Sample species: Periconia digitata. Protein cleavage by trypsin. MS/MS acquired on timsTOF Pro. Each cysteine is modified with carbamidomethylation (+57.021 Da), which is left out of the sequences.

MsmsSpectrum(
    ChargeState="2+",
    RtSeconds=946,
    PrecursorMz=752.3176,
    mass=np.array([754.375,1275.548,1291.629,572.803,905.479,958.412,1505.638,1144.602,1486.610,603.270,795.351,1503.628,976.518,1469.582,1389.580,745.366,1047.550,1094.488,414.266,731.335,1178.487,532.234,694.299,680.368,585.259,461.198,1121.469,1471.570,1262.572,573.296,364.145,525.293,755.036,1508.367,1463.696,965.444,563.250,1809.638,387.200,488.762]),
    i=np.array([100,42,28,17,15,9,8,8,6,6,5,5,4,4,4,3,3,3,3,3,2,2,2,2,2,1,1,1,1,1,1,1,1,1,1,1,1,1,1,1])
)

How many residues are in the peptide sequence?
The peptide is 13 residues long.

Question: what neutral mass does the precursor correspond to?
M = (m/z − 1.00728) × 2 = 1502.621 Da.

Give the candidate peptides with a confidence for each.
  NNPGYYTMSEEAK - 0.99

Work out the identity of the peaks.
y6+ 694.299
y7+ 795.351
y8+ 958.412
y9+ 1121.469
y10+ 1178.487
y11+ 1275.548
y12+ 1389.580
precursor+ 1503.628

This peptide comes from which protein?
AB hydrolase-1 domain-containing protein (PDIGIT_LOCUS5321, A0A9W4XHN1), residues 431 to 443.